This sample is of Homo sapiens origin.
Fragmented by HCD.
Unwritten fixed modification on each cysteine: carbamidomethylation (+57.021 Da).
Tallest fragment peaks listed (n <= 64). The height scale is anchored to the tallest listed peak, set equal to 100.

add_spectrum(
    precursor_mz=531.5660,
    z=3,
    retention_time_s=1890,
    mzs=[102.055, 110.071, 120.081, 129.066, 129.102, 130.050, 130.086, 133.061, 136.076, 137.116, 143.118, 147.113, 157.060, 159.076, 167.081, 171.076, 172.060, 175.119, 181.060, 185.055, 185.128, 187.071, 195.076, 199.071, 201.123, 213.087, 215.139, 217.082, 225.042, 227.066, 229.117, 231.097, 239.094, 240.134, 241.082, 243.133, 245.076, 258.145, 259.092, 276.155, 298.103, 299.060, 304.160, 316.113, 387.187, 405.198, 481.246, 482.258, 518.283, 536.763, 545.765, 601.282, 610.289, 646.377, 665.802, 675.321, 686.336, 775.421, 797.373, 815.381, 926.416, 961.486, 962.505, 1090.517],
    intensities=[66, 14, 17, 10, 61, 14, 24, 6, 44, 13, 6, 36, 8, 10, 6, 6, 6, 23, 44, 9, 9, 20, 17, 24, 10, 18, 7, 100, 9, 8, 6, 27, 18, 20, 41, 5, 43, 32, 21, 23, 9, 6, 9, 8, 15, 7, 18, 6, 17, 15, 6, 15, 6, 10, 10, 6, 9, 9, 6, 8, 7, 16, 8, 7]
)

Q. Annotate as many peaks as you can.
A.
  147.113 y1 +K
  276.155 y2 +E
  405.198 y3 +E
  518.283 y4 +L
  646.377 y5 +K
  775.421 y6 +E
  961.486 y8 +GE
  481.246 y8^2
  1090.517 y9 +E
  545.765 y9^2
  610.289 y10^2 +E
  245.076 b2 +DE
  129.102 y1-H2O
  130.086 y1-NH3
  258.145 y2-H2O
  387.187 y3-H2O
  536.763 y9-H2O^2
  601.282 y10-H2O^2
  665.802 y11-H2O^2
  227.066 b2-H2O
  217.082 a2
  298.103 int EEG-H2O
  316.113 int EEG
  102.055 immonium E

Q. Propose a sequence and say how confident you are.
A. DEEEEGEEKLEEK
Certainty: 99%

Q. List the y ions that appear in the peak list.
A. y1, y2, y3, y4, y5, y6, y8, y9 and y10.